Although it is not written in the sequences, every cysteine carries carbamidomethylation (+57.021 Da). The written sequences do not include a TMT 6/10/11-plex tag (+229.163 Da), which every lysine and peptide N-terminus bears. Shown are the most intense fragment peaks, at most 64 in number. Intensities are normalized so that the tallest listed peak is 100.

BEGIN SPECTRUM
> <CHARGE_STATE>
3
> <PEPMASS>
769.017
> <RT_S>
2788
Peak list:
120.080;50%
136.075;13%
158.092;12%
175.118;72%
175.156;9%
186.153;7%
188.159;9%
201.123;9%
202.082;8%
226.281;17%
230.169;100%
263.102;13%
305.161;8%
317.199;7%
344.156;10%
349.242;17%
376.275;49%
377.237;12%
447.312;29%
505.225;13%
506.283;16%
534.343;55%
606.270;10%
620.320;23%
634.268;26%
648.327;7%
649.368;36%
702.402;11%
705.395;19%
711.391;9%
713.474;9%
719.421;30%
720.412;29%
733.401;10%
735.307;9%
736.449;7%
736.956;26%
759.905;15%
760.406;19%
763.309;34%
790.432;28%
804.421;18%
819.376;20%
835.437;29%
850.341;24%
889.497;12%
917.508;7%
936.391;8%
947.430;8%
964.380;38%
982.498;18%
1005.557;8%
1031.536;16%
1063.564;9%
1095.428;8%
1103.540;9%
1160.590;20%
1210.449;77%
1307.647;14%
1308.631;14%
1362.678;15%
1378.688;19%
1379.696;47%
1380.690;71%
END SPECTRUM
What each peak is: y1 +K (376.275) | y2 +A (447.312) | y3 +S (534.343) | y4 +D (649.368) | y5 +A (720.412) | y6 +D (835.437) | y7 +F (982.498) | b2 +DC (505.225) | b3 +E (634.268) | b4 +E (763.309) | b5 +S (850.341) | b6 +N (964.380) | b7 +M (1095.428) | b8 +D (1210.449) | y5-H2O (702.402) | a1 (317.199) | a3 (606.270) | a6 (936.391) | imm(F) (120.080) | tag ion (230.169)
Possible sequences:
1) DCEESNMDIFDADSAK 99%
Calculated monoisotopic mass: 2304.0292 Da
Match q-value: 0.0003
Neutral mass: 2304.029 Da
Residues whose order the peaks leave open: D1-C2

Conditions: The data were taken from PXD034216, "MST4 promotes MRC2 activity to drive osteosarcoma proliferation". Material from Homo sapiens was analysed. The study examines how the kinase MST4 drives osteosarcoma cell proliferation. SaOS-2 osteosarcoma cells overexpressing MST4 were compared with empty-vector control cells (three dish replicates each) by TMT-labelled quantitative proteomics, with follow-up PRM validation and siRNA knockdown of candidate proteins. Recorded for this sample: strain: SaOS-2; material: osteosarcoma cells; tmt mix: MST4 overexpression and empty vector control, three replicates each. Digested with trypsin. The mass spectrometer used was Orbitrap Fusion, with HCD as the fragmentation method.